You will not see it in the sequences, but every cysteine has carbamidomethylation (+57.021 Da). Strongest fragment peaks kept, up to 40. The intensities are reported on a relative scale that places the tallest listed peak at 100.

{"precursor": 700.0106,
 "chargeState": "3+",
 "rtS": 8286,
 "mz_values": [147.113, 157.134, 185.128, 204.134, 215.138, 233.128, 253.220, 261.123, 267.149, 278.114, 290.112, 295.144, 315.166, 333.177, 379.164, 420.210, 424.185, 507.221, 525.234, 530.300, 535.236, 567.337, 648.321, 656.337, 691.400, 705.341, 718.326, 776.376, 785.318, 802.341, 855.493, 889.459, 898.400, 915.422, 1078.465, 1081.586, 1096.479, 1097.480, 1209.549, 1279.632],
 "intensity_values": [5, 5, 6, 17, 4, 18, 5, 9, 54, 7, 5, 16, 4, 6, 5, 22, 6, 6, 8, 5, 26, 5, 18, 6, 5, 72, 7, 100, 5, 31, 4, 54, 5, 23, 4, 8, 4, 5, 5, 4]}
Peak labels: y1 147.11; y2 204.13; y3 333.18; y4 420.21; y5 535.24; y6 648.32; y7 705.34; y8 776.38; y9 889.46; y12 1279.63; b2 295.14; b5 718.33; b8 1096.48; b9 1209.55; y3-H2O 315.17; b8-H2O 1078.47; a2 267.15; LA-CO internal 157.13; LA internal 185.13; PY-CO internal 233.13; PY internal 261.12; YN internal 278.11; TYN internal 379.16; PYY internal 424.19; PYYT internal 525.23; PYYTYN internal 802.34; b8 13C 1097.48
Sequence: FFPYYTYNILAGLDSEGK
Estimated probability: 0.99
PTMs: none
Elemental formula: C101H140N20O29
Monoisotopic mass: 2097.0095 Da
Error: +0.2 ppm
Intensity explained: 86%
Cleavages seen: 13 of 17
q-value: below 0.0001
Protein match: Proteasome subunit beta (NEMVEDRAFT_v1g191787, A7SNR2)
Taxon: Nematostella vectensis
Measured neutral mass: 2097.010 Da
Residues whose order the peaks leave open: P3-Y5, Y7-N8

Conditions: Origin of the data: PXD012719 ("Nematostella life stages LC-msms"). The sample originates from Nematostella vectensis. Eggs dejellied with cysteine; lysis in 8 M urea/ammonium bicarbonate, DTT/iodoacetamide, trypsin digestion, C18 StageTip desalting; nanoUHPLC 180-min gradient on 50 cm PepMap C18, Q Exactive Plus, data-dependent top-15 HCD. Proteins were subjected to digestion with trypsin. For these spectra the fragmentation method was HCD.